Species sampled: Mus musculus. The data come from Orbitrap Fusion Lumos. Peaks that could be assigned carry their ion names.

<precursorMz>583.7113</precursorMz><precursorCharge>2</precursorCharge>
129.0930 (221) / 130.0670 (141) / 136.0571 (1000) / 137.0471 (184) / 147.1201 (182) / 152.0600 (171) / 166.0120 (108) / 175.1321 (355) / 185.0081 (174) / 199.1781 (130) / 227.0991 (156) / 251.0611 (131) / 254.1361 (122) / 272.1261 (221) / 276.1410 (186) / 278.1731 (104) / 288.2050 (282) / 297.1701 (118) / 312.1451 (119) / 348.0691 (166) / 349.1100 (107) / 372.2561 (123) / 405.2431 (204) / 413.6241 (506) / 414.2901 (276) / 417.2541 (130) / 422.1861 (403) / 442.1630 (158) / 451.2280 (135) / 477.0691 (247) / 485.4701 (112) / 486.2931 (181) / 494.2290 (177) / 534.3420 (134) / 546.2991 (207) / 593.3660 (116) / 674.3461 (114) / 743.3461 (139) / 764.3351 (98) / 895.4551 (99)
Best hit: unassigned